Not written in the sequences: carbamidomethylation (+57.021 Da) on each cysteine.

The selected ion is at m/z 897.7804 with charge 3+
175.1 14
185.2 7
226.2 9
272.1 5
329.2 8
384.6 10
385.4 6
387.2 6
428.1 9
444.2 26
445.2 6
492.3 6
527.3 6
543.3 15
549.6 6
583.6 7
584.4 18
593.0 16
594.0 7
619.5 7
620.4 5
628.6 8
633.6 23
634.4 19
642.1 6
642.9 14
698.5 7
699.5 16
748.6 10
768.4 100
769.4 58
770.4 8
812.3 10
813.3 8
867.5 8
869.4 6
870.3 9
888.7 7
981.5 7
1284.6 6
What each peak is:
- 175.1: y1 +R
- 387.2: y3 +PD
- 444.2: y4 +G
- 543.3: y5 +V
- 768.4: y7 +PQ
- 384.6: y7²⁺
- 867.5: y8 +V
- 981.5: y9 +N
- 698.5: b6
- 870.3: b8 +DG
- 492.3: b9²⁺ +I
- 549.6: b10²⁺ +D
- 1284.6: b12 +SV
- 642.9: b12²⁺
- 699.5: b13²⁺ +I
- 748.6: b14²⁺ +V
- 584.4: b11-H2O²⁺
- 445.2: y4 isotope
- 769.4: y7 isotope
Candidate peptides:
1) DRPQ(+0.98)EADGIDSVIVVDNVPQVGPDR | 90%
Monoisotopic mass: 2690.3148 Da | Explained intensity: 65% | Protein match: Eukaryotic translation initiation factor 3 subunit B (Eif3b, Q8JZQ9) | Position in protein: 164-188 | Stretches of unproven order: D1-A6, D7-G8, S11-V12, V15-D16, P19-Q20, P23-D24

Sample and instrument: Sample organism: Mus musculus. Peptides were generated by digestion with trypsin. MS/MS fragmentation: HCD. Fragments were measured at unit resolution, so match them within 0.5 m/z.